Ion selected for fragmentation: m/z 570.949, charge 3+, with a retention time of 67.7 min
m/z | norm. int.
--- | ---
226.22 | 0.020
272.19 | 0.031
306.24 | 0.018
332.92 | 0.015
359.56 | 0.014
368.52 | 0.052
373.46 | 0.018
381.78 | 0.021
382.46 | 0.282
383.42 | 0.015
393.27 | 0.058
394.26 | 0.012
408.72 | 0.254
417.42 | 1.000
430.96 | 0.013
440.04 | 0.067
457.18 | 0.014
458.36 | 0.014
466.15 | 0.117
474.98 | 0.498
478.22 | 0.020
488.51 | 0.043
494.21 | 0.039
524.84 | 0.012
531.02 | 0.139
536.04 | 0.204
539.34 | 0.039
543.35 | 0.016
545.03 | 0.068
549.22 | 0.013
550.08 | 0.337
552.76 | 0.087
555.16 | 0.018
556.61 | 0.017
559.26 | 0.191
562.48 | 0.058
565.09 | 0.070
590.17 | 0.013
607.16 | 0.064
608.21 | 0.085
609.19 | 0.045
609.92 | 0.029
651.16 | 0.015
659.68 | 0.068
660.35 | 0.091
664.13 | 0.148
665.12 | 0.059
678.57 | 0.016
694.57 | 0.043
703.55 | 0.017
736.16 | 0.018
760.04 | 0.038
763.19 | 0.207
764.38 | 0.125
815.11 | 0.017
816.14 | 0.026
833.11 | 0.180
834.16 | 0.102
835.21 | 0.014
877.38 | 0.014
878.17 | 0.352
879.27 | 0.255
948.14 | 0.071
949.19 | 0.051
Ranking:
- [TMT6plex]-TFEGVDPQNTSMR (confidence 0.99)
PTMs: a TMT 6/10/11-plex tag on the N-terminus
Molecular formula: C69[13C]4H116N19[15N]O25S
Calculated monoisotopic mass: 1709.8246 Da
Share of listed intensity explained: 59%
Bonds covered: 8 of 12
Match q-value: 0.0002
Precursor neutral mass: 1709.825 Da
Peak annotations: 368.52 -> y6++, 417.42 -> y7++, 466.15 -> y8-NH3++ or y8-H2O++, 474.98 -> y8++, 494.21 -> y4, 552.76 -> y10++, 607.16 -> b3, 608.21 -> y5, 659.68 -> b10++, 664.13 -> b4, 665.12 -> b4 iso1, 763.19 -> b5, 764.38 -> b5 iso1, 816.14 -> y7-NH3, 833.11 -> y7, 834.16 -> y7 iso1, 878.17 -> b6, 879.27 -> b6 iso1, 948.14 -> y8, 949.19 -> y8 iso1

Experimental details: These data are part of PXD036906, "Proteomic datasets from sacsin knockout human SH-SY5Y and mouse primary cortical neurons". The biological material was derived from Mus musculus. Cleavage enzyme: trypsin. The data were collected using CID fragmentation. The fragment scans are low resolution (about ±0.5 m/z).